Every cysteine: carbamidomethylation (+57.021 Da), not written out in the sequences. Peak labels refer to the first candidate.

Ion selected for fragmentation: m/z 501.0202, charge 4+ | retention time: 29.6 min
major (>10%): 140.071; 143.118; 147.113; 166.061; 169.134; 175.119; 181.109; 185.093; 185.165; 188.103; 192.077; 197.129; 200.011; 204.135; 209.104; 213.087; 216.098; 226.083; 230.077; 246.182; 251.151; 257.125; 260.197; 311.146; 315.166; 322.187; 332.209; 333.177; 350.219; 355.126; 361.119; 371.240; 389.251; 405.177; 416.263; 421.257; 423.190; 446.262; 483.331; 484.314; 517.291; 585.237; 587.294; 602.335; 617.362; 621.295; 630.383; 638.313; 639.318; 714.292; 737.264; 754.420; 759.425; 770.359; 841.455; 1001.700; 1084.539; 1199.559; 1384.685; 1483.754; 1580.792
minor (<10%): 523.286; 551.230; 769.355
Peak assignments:
175.12	y1 +R
389.25	y3 +LT
617.36	y5 +VE
754.42	y6 +H
841.46	y7 +S
1084.54	y9 +NE
1199.56	y10 +D
1580.79	y14
209.10	b2 +AH
322.19	b3 +L
421.26	b4 +V
1384.69	b13
1483.75	b14 +V
371.24	y3-H2O
181.11	a2
169.13	internal VP-CO
197.13	internal VP
230.08	internal DN
251.15	internal HL
350.22	internal HLV
Interpretation: AHLVPVGKDNESHVELTR
Certainty: secure, 99%
Elemental formula: C86H141N27O28; Calculated monoisotopic mass: 2000.0439 Da; Precursor mass error: +3.9 ppm; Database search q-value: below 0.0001; From protein: Tryptophan--tRNA ligase (trpS, A0A0B7GX31); Precursor neutral mass: 2000.052 Da; Order taken from the database: A1-H2, P5-K8, N10-E11, L16-T17

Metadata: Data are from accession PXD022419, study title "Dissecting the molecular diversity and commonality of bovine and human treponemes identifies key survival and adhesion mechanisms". Recorded for this sample: organism: Treponema phagedenis; material: cell pellet. The protein sample was treated with trypsin for digestion. The data come from Q Exactive.